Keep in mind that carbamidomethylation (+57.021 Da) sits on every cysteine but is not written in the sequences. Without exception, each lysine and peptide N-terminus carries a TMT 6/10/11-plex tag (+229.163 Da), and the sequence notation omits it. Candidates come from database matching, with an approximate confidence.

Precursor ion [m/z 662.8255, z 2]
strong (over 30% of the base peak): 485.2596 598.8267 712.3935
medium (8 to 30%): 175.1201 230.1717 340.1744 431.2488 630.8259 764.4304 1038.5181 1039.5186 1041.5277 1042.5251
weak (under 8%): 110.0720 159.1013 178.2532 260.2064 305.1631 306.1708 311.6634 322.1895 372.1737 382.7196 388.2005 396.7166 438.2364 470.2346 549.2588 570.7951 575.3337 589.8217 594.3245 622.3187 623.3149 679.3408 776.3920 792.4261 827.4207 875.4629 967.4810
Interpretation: GM[Oxidation]DHGIM[Oxidation]FR
Estimated confidence: 0.90
Theoretical neutral mass: 1323.6267 Da; Intensity explained: 38%; Cleavages seen: 4 of 8; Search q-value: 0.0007; From protein: Substrate-binding region of ABC-type glycine betaine transport system (Dhaf_2802, B8FXA7); Location: 209-217; Taxon: Desulfitobacterium hafniense; Precursor neutral mass: 1323.636 Da
Fragment annotation: 175.1201 [y(1)] | 322.1895 [y(2)] | 776.3920 [y(6)] | 549.2588 [b(3)] | 372.1737 [b(5)(2+)] | 305.1631 [y(2)-NH3] | 575.3337 [y(5)-CH4SO] | 712.3935 [y(6)-CH4SO] | 827.4207 [y(7)-CH4SO] | 485.2596 [b(3)-CH4SO] | 622.3187 [b(4)-CH4SO] | 679.3408 [b(5)-CH4SO] | 792.4261 [b(6)-CH4SO] | 630.8259 [parent-CH4SO(2+)] | 110.0720 [imm. H] | 230.1717 [intact tag]

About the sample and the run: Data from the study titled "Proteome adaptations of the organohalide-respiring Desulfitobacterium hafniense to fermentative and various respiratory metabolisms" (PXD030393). Sampled organism(s): Desulfitobacterium hafniense DCB-2. Cleaved with trypsin. Which instrument and fragmentation? Orbitrap Fusion Lumos and HCD.